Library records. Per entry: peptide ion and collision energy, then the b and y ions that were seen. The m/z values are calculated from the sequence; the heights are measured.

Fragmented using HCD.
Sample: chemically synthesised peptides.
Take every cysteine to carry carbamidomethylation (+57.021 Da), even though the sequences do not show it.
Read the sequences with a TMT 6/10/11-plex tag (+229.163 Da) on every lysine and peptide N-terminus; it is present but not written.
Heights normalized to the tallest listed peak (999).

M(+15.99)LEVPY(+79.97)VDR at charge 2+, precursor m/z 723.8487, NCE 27
175.1190 : 999 "y1"
290.1459 : 80 "y2"
377.2056 : 290 "b1"
389.2143 : 60 "y3"
490.2897 : 100 "b2"
619.3323 : 370 "b3"
718.4007 : 649 "b4"
729.2968 : 529 "y5"
828.3652 : 380 "y6"
957.4077 : 80 "y7"
1070.4918 : 220 "y8"
1272.5785 : 200 "b8"

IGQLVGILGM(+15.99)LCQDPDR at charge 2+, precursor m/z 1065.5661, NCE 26
175.1190 : 240 "y1"
343.2543 : 150 "b1"
387.1987 : 999 "y3"
400.2757 : 30 "b2"
502.2256 : 40 "y4"
528.3343 : 80 "b3"
630.2842 : 20 "y5"
641.4184 : 120 "b4"
740.4868 : 200 "b5"
790.3148 : 30 "y6"
797.5082 : 40 "b6"
903.3989 : 20 "y7"
910.5923 : 120 "b7"
1023.6764 : 100 "b8"
1080.6979 : 20 "b9"
1107.4558 : 50 "y9"
1220.5398 : 50 "y10"
1390.6454 : 60 "y12"
1489.7137 : 20 "y13"
1743.9335 : 100 "b14"
1787.8778 : 10 "y16"
1956.0132 : 10 "b16"

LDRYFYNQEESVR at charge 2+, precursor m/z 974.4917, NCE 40
175.1190 : 999 "y1"
274.1874 : 150 "y2"
343.2543 : 230 "b1"
361.2194 : 500 "y3"
458.2812 : 579 "b2"
490.2620 : 290 "y4"
601.3138 : 140 "b7 2+"
614.3823 : 130 "b3"
619.3046 : 70 "y5"
665.3431 : 160 "b8 2+"
729.8644 : 230 "b9 2+"
745.8548 : 330 "y11 2+"
747.3632 : 50 "y6"
794.3857 : 250 "b10 2+"
837.9017 : 60 "b11 2+"
861.4061 : 70 "y7"
1024.4694 : 100 "y8"
1171.5378 : 150 "y9"
1201.6204 : 70 "b7"
1329.6790 : 40 "b8"
1334.6012 : 120 "y10"

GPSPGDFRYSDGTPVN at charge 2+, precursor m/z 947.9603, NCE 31
287.1917 : 156 "b1"
329.1819 : 156 "y3"
471.2765 : 125 "b3"
522.2772 : 31 "b8 2+"
704.8384 : 999 "b11 2+"
740.3776 : 593 "b6"
783.8729 : 156 "b13 2+"
832.3993 : 31 "b14 2+"
881.9335 : 156 "b15 2+"
1155.5430 : 219 "y10"

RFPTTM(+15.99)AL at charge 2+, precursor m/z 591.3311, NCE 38
132.1019 : 581 "y1"
203.1390 : 775 "y2"
350.1744 : 119 "y3"
366.2237 : 298 "b4 2+"
386.2713 : 507 "b1"
416.7476 : 910 "b5 2+"
451.2221 : 60 "y4"
490.2653 : 999 "b6 2+"
525.7838 : 343 "b7 2+"
533.3397 : 209 "b2"
649.3225 : 75 "y6"
731.4402 : 104 "b4"
832.4879 : 239 "b5"
979.5233 : 45 "b6"